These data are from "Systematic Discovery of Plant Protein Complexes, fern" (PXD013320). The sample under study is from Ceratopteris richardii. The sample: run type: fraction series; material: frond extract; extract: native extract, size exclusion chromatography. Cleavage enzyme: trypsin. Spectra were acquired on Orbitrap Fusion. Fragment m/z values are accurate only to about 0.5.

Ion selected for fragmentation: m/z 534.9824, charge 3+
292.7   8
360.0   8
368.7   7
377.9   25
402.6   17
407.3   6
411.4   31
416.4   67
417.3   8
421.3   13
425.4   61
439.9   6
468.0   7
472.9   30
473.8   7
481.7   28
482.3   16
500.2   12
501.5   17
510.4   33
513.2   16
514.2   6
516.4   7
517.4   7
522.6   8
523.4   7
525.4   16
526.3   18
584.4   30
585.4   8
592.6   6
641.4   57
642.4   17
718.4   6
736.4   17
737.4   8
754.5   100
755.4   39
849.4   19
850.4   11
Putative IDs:
* AVHNVNTIIGPALVGK | strong, 90%
Modified residues: none
Elemental formula: C72H123N21O20
Share of listed intensity explained: 72%
Backbone bonds with an ion: 5 of 15
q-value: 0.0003
From protein: phosphopyruvate hydratase (KP509_31G055000, A0A8T2QYW8)
Residues the ladder does not order: A1-T7, P11-A12, L13-K16
Ion assignments:
292.7   8 "y6++"
360.0   8 "unassigned"
368.7   7 "unassigned"
377.9   25 "y8++"
402.6   17 "unassigned"
407.3   6 "unassigned"
411.4   31 "unassigned"
416.4   67 "y4+"
417.3   8 "y4+ 13C"
421.3   13 "unassigned"
425.4   61 "b8++"
439.9   6 "unassigned"
468.0   7 "unassigned"
472.9   30 "b9-H2O++"
473.8   7 "unassigned"
481.7   28 "b9++"
482.3   16 "unassigned"
500.2   12 "unassigned"
501.5   17 "b10-H2O++"
510.4   33 "b10++"
513.2   16 "unassigned"
514.2   6 "unassigned"
516.4   7 "unassigned"
517.4   7 "unassigned"
522.6   8 "unassigned"
523.4   7 "unassigned"
525.4   16 "unassigned"
526.3   18 "unassigned"
584.4   30 "y6+"
585.4   8 "unassigned"
592.6   6 "unassigned"
641.4   57 "y7+"
642.4   17 "y7+ 13C"
718.4   6 "b7-H2O+"
736.4   17 "b7+"
737.4   8 "b7+ 13C"
754.5   100 "y8+"
755.4   39 "y8+ 13C"
849.4   19 "b8+"
850.4   11 "b8+ 13C"